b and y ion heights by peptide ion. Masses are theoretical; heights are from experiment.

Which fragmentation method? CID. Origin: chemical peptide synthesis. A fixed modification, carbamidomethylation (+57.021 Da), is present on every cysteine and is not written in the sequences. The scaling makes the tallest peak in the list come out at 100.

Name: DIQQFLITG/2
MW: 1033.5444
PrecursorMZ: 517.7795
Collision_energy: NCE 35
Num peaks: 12
177.0870 20 y2
229.1183 3 b2
290.1711 47 y3
357.1768 8 b3
403.2551 30 y4
485.2354 9 b4
550.3235 8 y5
632.3038 30 b5
678.3821 4 y6
745.3879 100 b6
806.4407 3 y7
858.4720 67 b7

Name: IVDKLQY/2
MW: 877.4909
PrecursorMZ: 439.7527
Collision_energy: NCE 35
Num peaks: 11
182.0812 14 y1
213.1598 29 b2
310.1397 1 y2
328.1867 2 b3
349.2158 4 b6 2+
423.2238 1 y3
551.3188 3 y4
569.3657 3 b5
666.3457 100 y5
697.4243 24 b6
765.4141 9 y6

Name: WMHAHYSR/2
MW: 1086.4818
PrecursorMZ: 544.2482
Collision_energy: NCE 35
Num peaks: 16
175.1190 3 y1
262.1510 3 y2
317.1588 3 y5 2+
318.1271 2 b2
385.6883 100 y6 2+
425.2143 10 y3
451.2085 9 y7 2+
455.1860 21 b3
526.2231 37 b4
562.2732 32 y4
633.3104 35 y5
663.2820 4 b5
770.3693 38 y6
826.3453 4 b6
901.4097 3 y7
913.3774 4 b7

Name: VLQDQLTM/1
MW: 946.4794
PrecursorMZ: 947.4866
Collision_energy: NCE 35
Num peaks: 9
341.2183 6 b3
456.2453 23 b4
492.2487 2 y4
584.3038 22 b5
607.2756 5 y5
697.3879 100 b6
735.3342 18 y6
798.4356 71 b7
848.4182 41 y7

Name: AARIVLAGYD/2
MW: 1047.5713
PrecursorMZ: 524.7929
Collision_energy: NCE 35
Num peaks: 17
297.1081 12 y2
299.1826 2 b3
354.1296 19 y3
376.7425 5 b8 2+
412.2667 4 b4
425.1667 22 y4
453.7558 3 y8 2+
458.2742 100 b9 2+
489.2744 2 y9 2+
511.3351 22 b5
538.2507 17 y5
624.4191 34 b6
637.3192 3 y6
695.4563 60 b7
750.4033 2 y7
752.4777 33 b8
915.5411 8 b9

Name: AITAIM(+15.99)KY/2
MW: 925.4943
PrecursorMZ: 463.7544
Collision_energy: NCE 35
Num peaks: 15
182.0812 38 y1
185.1284 28 b2
286.1761 12 b3
310.1761 9 y2
357.2133 10 b4
371.6938 29 y6 2+
373.2175 16 b7 2+
428.2359 4 y7 2+
457.2115 14 y3
470.2973 2 b5
570.2956 21 y4
617.3327 25 b6
641.3327 20 y5
742.3804 100 y6
745.4277 26 b7